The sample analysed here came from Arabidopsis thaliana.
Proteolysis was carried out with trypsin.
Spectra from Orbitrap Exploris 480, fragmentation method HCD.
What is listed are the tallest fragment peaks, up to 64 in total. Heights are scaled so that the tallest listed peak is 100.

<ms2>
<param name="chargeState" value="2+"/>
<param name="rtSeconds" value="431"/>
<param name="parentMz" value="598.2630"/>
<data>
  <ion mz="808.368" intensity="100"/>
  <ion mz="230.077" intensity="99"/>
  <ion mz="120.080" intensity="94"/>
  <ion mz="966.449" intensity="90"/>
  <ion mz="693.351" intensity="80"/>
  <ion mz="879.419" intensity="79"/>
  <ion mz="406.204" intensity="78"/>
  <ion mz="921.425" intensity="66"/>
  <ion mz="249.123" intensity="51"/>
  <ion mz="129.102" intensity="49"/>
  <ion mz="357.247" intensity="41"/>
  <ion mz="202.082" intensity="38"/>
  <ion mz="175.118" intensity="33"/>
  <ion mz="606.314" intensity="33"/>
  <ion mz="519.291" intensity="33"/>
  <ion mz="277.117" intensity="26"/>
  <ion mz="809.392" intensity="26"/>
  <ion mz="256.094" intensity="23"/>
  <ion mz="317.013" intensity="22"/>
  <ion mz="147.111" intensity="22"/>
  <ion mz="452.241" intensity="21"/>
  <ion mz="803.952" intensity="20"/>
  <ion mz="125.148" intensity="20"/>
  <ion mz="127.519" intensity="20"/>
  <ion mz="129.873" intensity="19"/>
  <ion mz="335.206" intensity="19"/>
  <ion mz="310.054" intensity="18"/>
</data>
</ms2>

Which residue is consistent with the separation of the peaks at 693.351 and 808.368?
The residue mass of aspartate (D) is 115.027, which matches the gap of 115.017.

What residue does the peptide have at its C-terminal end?
R, that is, arginine.

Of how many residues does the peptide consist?
12 amino acid residues.

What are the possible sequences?
- NDSADSSIGSSR, 99%

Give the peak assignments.
808.368 [y8], 230.077 [b2], 966.449 [y10], 693.351 [y7], 879.419 [y9], 406.204 [y4], 202.082 [a2], 175.118 [y1], 606.314 [y6], 519.291 [y5]

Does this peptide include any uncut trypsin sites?
No site was missed.

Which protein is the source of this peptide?
Polyadenylate-binding protein-interacting protein 7 (CID7, O64843), residues 356 to 367 (other genes whose proteins hold it: 3).